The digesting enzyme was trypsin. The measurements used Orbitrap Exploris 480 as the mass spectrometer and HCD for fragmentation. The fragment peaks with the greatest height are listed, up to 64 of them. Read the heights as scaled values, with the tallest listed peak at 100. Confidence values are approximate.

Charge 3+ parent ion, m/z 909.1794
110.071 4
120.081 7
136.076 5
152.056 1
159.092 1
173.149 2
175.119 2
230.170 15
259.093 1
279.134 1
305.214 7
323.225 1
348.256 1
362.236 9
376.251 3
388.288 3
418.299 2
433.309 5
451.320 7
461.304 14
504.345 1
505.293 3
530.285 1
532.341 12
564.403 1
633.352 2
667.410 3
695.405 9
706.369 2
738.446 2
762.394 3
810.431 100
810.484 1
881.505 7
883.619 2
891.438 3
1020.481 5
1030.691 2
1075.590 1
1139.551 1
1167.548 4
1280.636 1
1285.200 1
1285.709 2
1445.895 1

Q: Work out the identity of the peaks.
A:
y1 451.320
y2 883.619
y3 1030.691
y7 1445.895
b1 376.251
b2 505.293
b3 633.352
b4 762.394
b5 891.438
b6 1020.481
b7 1167.548
b8 1280.636
y1-H2O 433.309
a1 348.256
a7 1139.551
imm F 120.081
tag ion 305.214

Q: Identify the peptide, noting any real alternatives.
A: (tmtpro)-AEQEEEFISNTLFK(tmtpro)K(tmtpro) (99%)